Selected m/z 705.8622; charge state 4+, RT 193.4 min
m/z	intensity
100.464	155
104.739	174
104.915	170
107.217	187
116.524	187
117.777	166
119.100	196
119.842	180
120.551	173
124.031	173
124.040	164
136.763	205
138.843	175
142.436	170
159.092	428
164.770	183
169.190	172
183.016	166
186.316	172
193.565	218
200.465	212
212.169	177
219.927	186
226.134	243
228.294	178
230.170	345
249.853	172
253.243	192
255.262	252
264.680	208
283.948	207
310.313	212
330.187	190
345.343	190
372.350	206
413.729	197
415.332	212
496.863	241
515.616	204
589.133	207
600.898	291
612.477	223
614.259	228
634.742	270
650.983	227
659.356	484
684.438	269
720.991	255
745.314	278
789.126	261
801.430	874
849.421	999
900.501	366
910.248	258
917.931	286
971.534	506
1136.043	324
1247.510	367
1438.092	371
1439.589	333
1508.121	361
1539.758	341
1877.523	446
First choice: (tmt)-QVSDAAVAVQGSGWSWLGYNPVSGR
How sure: weak, 60%
Not ruled out: none
Peak identities: imm W at 159.092 | intact tag at 230.170 | b4 at 659.356 | b6 at 801.430 | y8 at 849.421 | b7 at 900.501 | b8 at 971.534

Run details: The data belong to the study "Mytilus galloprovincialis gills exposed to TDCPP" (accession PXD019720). The sample under study is from Mytilus galloprovincialis. Conditions of this sample: run type: fraction series; material: gills; mixed conditions: control, solvent control (acetone) and TDCPP 10 µg/L at 7 and 28 days; extract: high pH reversed-phase peptide fraction; fraction: fraction 7. The peptides come from proteins digested with trypsin. Tandem mass spectra were obtained on LTQ Orbitrap Elite.